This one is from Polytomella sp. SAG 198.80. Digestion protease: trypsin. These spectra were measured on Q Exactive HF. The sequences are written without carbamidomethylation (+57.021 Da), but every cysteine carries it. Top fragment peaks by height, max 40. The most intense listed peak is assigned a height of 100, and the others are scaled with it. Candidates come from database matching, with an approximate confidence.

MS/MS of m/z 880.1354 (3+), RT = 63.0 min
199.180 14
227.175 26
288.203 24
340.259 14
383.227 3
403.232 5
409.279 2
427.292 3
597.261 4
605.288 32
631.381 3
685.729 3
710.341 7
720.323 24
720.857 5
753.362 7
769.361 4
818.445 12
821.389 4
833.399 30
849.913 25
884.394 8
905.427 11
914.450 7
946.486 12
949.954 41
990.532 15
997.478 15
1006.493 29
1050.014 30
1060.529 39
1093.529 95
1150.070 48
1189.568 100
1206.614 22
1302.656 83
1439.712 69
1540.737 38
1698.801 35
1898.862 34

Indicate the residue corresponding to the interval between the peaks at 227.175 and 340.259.
The gap is 113.084, which matches leucine or isoleucine (L/I), residue mass 113.084.

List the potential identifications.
{"ILLLSSLAEGTTHIENILDSDDIR": 0.99}

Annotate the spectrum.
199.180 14 a2
227.175 26 b2
288.203 24 y2
340.259 14 b3
383.227 3 unknown
403.232 5 y3
409.279 2 unknown
427.292 3 int LLLS
597.261 4 unknown
605.288 32 y5
631.381 3 unknown
685.729 3 unknown
710.341 7 unknown
720.323 24 y6
720.857 5 unknown
753.362 7 unknown
769.361 4 unknown
818.445 12 unknown
821.389 4 unknown
833.399 30 y7
849.913 25 y15 2+
884.394 8 unknown
905.427 11 y16-H2O 2+
914.450 7 y16 2+
946.486 12 y8
949.954 41 y17 2+
990.532 15 unknown
997.478 15 unknown
1006.493 29 y18 2+
1050.014 30 y19 2+
1060.529 39 y9
1093.529 95 y20 2+
1150.070 48 y21 2+
1189.568 100 y10
1206.614 22 y22 2+
1302.656 83 y11
1439.712 69 y12
1540.737 38 y13
1698.801 35 unknown
1898.862 34 unknown

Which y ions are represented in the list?
y2, y3, y5, y6, y7, y8, y9, y10, y11, y12, y13, y15, y16, y17, y18, y19, y20, y21 and y22.

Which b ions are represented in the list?
b2 and b3.

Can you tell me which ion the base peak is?
The ion y10 gives the peak at m/z 1189.568; it corresponds to the last 10 residues (ENILDSDDIR), charge 1+.